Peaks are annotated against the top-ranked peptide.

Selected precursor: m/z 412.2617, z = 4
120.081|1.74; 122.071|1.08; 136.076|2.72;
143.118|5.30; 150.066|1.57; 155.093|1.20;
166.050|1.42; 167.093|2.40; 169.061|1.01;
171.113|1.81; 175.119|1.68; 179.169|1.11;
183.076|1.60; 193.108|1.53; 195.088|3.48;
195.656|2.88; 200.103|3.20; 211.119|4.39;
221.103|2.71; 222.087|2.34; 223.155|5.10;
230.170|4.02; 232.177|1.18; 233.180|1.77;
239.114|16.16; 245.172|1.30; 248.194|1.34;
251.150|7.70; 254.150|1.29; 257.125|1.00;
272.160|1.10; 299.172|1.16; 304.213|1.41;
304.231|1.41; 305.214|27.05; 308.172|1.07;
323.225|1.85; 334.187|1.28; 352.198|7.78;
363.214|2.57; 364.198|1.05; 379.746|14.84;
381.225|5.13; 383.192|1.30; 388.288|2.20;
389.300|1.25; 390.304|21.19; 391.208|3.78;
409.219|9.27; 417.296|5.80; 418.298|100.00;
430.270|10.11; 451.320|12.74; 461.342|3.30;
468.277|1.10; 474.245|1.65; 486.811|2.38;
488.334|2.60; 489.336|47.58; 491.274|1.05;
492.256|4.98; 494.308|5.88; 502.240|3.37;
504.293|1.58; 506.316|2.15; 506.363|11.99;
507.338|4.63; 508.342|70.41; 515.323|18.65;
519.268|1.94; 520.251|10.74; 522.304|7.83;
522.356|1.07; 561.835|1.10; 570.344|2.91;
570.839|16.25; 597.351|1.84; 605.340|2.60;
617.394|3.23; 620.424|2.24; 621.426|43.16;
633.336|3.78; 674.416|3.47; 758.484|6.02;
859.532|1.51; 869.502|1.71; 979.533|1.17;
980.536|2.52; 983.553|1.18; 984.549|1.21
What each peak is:
  451.32 y1
  508.34 y2
  621.43 y3
  758.48 y4
  379.75 y4++
  859.53 y5
  430.27 y5++
  486.81 y6++
  515.32 y7++
  418.30 b1
  489.34 b2
  617.39 b3
  674.42 b4
  506.32 y7-H2O++
  570.34 y8-H2O++
  570.84 y8-NH3++
  390.30 a1
  461.34 a2
  143.12 GL-CO internal
  171.11 GL internal
  200.10 AQ internal
  211.12 TH-CO internal
  221.10 TH-H2O internal
  223.16 HL-CO internal
  239.11 TH internal
  251.15 HL internal
  254.15 GLT-H2O internal
  257.13 AQG internal
  272.16 GLT internal
  299.17 QGL internal
  308.17 HLG internal
  334.19 LTH-H2O internal
  352.20 LTH internal
  409.22 GLTH internal
  305.21 tag ion
Assignment: [TMTpro]-LAQGLTHLGK[TMTpro] (confident)
PTMs: a TMTpro tag on the N-terminus and a TMTpro tag on K10; Calculated monoisotopic mass: 1645.0172 Da; Precursor error: +0.3 ppm; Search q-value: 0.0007; Protein's organism: Mus musculus; Order not shown by the fragments: none

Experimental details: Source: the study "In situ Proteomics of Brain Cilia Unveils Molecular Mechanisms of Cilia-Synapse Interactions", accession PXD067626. Sample source (organism): Mus musculus. Sample details: extract: streptavidin-enriched biotinylated proteins; fraction: fraction 10. The digest was prepared with trypsin. Fragmented by HCD.